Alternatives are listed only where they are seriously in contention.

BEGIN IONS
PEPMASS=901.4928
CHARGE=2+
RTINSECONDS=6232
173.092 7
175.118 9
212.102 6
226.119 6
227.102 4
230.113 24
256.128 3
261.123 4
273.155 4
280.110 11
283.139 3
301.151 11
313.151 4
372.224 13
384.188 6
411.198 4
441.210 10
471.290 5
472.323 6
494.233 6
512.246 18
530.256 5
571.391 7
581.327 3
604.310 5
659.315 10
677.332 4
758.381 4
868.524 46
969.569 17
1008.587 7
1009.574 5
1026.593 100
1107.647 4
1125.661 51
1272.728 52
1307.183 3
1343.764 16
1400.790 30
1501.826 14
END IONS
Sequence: TAGATGAFVGTPAEVALIR, secure
Elemental formula: C80H132N22O25
Monoisotopic mass: 1800.9734 Da
Precursor error: -1.3 ppm
Intensity explained: 87%
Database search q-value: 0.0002
Protein match: Mitochondrial 2-oxoglutarate/malate carrier protein (SLC25A11, Q02978)
Protein's organism: Homo sapiens
Neutral mass: 1800.971 Da
Termini: one end was not made by the enzyme
Annotated peaks: [(1026.593, "y10"), (1272.728, "y12"), (1125.661, "y11"), (868.524, "y8"), (1400.790, "y14"), (230.113, "b3"), (512.246, "b7-H2O"), (969.569, "y9"), (1343.764, "y13"), (1501.826, "y15"), (301.151, "b4"), (659.315, "b8-H2O"), (441.210, "b6-H2O"), (175.118, "y1"), (173.092, "b2"), (571.391, "y5"), (1008.587, "y10-H2O"), (384.188, "b5-H2O"), (472.323, "y4"), (212.102, "b3-H2O"), (530.256, "b7"), (1009.574, "y10-NH3"), (1107.647, "y11-H2O"), (758.381, "b9-H2O"), (273.155, "a4"), (256.128, "internal GTP"), (283.139, "b4-H2O"), (581.327, "internal PAEVAL")]

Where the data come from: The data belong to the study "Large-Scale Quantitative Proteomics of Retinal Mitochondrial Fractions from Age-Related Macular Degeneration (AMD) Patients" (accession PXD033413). The sample derives from Homo sapiens. Sample details: material: retinal pigment epithelium, organelle-enriched fraction; clinical group: early AMD (Minnesota Grading System stage 2). The proteins underwent trypsin digestion. MS instrument: Orbitrap Fusion Lumos.